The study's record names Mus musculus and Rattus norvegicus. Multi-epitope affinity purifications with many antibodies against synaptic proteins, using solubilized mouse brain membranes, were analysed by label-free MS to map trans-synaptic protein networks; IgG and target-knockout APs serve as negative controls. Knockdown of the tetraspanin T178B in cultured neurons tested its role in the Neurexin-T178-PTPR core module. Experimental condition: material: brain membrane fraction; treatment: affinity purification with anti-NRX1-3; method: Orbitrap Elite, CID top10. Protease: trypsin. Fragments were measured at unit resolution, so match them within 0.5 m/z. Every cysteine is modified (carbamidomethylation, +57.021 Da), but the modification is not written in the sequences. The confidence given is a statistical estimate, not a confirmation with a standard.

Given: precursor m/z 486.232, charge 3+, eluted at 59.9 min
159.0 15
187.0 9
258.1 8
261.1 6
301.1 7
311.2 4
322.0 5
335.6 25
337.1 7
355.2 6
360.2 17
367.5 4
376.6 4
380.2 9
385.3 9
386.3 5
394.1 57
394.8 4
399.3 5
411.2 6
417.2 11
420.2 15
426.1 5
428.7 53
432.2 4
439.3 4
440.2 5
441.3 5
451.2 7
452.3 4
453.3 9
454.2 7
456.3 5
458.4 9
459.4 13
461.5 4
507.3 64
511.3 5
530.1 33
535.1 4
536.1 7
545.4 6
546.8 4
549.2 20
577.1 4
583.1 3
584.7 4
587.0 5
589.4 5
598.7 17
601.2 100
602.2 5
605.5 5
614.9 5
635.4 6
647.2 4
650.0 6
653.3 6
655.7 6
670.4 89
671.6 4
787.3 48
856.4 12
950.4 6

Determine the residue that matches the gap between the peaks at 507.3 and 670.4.
With a residue mass of 163.1, tyrosine (Y) matches the gap of 163.1.

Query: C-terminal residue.
Residue: lysine (K).

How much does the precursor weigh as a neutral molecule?
1455.674 Da, from (m/z − 1.00728) × 3.

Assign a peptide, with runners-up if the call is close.
HFGGMAWYFVNK
P(correct): 0.99

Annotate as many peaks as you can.
601.2	b6
670.4	y5
507.3	y4
394.1	b7 2+
428.7	y6 2+
787.3	b7
530.1	b5 or y8 2+
335.6	y5 2+
549.2	b9 2+
598.7	b10 2+
360.2	y3
159.0	imm W
420.2	y6-NH3 2+ or y6-H2O 2+
856.4	y6
385.3	b7-H2O 2+
301.1	b6 2+
653.3	y5-NH3
261.1	y2
950.4	b8
602.2	b6 M+1
399.3	b4
671.6	y5 M+1

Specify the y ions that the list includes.
y2, y3, y4, y5 and y6.

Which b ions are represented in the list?
b4, b6, b7, b8, b9 and b10.

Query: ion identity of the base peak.
That's b6 at m/z 601.2, in other words the first 6 residues (HFGGMA), charge 1+.

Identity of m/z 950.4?
m/z 950.4, ion b8, the first 8 residues (HFGGMAWY), charge 1+.